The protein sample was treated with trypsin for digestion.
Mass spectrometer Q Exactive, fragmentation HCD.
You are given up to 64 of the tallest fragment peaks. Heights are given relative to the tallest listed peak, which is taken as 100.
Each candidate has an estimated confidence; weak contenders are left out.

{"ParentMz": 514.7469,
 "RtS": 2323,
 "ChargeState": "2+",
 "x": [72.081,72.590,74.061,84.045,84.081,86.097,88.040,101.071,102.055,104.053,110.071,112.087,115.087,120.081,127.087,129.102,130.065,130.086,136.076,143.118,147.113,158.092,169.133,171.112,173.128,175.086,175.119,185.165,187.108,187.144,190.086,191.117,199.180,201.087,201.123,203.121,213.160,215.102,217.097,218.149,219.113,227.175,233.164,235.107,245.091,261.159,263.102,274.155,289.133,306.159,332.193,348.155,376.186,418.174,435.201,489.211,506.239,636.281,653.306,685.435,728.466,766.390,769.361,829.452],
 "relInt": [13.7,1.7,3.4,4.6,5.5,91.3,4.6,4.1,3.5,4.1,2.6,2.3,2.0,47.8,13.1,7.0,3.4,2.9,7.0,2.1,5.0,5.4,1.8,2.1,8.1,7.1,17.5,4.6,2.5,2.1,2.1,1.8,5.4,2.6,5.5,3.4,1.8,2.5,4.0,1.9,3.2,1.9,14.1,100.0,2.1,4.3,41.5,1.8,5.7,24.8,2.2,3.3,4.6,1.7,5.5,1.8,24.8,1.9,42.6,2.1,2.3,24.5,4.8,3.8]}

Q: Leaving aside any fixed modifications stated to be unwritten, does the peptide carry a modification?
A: No, none.

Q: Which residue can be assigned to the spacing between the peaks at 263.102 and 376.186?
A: That is a gap of 113.084, so it matches leucine or isoleucine (L/I) (residue mass 113.084).

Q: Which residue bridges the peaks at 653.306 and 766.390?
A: The observed gap, 113.084, agrees with the residue mass of leucine or isoleucine (L/I), 113.084.

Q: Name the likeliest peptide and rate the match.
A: DFLFAEMR
Match confidence: almost certain, 99%

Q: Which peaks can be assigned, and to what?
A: 235.107: a2; 86.097: imm(L/I); 120.081: imm(F); 653.306: y5; 263.102: b2; 306.159: y2; 506.239: y4; 766.390: y6; 175.119: y1; 233.164: internal FL-CO; 289.133: y2-NH3; 435.201: y3; 158.092: y1-NH3; 88.040: a1; 376.186: b3; 84.045: imm(E-H2O); 261.159: internal FL; 104.053: imm(M); 102.055: imm(E); 348.155: internal FAE; 219.113: internal FA; 201.087: internal AE; 112.087: imm(R-NH3); 245.091: b2-H2O; 636.281: y5-NH3; 489.211: y4-NH3; 191.117: internal FA-CO; 418.174: y3-NH3

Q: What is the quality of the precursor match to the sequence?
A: Calculated m/z 514.7471 implies an error of -0.4 ppm.

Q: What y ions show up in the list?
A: y1, y2, y3, y4, y5 and y6.